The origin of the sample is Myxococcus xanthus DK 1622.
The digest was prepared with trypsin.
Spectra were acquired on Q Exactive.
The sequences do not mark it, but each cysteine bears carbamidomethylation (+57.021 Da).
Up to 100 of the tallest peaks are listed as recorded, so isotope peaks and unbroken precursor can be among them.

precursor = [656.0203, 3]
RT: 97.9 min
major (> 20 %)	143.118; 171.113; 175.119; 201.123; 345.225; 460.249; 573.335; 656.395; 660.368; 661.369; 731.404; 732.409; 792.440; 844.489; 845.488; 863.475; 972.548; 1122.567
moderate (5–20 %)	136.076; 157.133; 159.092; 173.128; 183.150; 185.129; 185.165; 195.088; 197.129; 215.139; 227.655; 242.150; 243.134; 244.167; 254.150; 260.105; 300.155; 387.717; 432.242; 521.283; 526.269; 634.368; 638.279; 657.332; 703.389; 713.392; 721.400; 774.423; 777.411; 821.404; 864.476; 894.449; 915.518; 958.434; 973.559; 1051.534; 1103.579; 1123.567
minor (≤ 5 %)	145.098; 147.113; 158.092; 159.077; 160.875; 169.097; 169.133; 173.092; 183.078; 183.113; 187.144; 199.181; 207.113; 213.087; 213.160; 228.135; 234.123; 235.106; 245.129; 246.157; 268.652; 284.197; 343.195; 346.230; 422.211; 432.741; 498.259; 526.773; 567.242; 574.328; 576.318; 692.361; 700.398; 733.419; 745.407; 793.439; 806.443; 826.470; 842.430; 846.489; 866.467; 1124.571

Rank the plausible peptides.
GHVQVLSAAMGALASIDAVR 0.99

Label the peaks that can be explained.
y1 +R 175.119
y3 +AV 345.225
y4 +D 460.249
y5 +I 573.335
y6 +S 660.368
y7 +A 731.404
y8 +L 844.489
y9 +A 915.518
y10 +G 972.548
y11 +M 1103.579
b2 +GH 195.088
b4 +VQ 422.211
b5 +V 521.283
b6 +L 634.368
b7 +S 721.400
b8 +A 792.440
b9 +A 863.475
b9++ 432.242
b11 +MG 1051.534
b11++ 526.269
b12 +A 1122.567
y1-NH3 158.092
y7-H2O 713.392
y8-H2O 826.470
b7-H2O 703.389
b8-H2O 774.423
b8-H2O++ 387.717
internal AV-CO 143.118
internal AL-CO 157.133
internal SA 159.077
internal AV 171.113
internal LS-CO 173.128
internal LS-H2O 183.113
internal AL 185.129
internal VL-CO 185.165
internal LS 201.123
internal VL 213.160
internal VQ 228.135
internal GAL 242.150
internal AMG 260.105
internal IDA 300.155
internal LSAA 343.195
y3 isotope 346.230
b9++ isotope 432.741
b11++ isotope 526.773
y6 isotope 661.369
y7 isotope 732.409
y7 2nd isotope 733.419
b8 isotope 793.439
y8 isotope 845.488
y8 2nd isotope 846.489
b9 isotope 864.476
y10 isotope 973.559
b12 isotope 1123.567
b12 2nd isotope 1124.571

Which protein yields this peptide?
Polyketide synthase type I (MXAN_4529, Q1D3S6), residues 1043 to 1062.